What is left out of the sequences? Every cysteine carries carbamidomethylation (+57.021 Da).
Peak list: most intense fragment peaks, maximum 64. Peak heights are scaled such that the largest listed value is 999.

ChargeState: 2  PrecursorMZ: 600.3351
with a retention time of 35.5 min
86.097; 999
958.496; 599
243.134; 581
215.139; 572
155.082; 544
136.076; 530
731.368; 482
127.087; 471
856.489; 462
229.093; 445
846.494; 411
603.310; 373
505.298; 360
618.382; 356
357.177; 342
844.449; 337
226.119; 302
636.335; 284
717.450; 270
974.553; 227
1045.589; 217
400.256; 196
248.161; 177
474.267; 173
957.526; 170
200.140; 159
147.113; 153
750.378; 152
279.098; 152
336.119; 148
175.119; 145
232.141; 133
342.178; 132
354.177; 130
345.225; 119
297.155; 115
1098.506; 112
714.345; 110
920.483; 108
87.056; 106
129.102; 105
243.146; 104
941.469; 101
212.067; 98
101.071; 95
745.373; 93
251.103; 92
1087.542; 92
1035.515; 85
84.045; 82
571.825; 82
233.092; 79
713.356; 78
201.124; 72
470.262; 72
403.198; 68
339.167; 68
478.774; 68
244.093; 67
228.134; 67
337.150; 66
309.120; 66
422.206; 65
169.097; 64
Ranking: {"GPAQEVIGTVTK": 0.99}
Modifications: none | Chemical formula: C52H90N14O18 | Theoretical neutral mass: 1198.6558 Da | Precursor error: -0.1 ppm | Protein: NAD(P) transhydrogenase subunit beta (pntB, P73500) | Taxon: Synechocystis sp. | Neutral mass: 1198.656 Da
Ion assignments:
imm(E-H2O): 84.045
imm(L/I): 86.097
imm(Q): 101.071
a2+: 127.087
y1-H2O+: 129.102
y1+: 147.113
b2+: 155.082
b3+: 226.119
y2+: 248.161
int PAQ: 297.155
b4-NH3+: 337.150
b4+: 354.177
y9-H2O++: 478.774
y5+: 505.298
y11++: 571.825
y6+: 618.382
y7+: 717.450
y8+: 846.494
y9-NH3+: 957.526
y9+: 974.553
y10+: 1045.589
Probably mixed in: LENLQEELGR (2+, m/z 600.81): y1+ 175.119, y2+ 232.141, b2+ 243.134, y3+ 345.225, b3+ 357.177, b4+ 470.262, y4+ 474.267, y5+ 603.310, y6+ 731.368, y7+ 844.449, y8+ 958.496, y9+ 1087.542

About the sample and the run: This one is from Synechocystis sp. PCC 6803 substr. GT-I. Sample conditions: strain: PCC 6803 substrain GT-I; material: cells; medium: BG-11; setting: turbidostat photobioreactor, artificial day-night light regime, 7% CO2. Digestion protease: trypsin. The peptide ions were fragmented by HCD; the mass spectrometer was Q Exactive HF.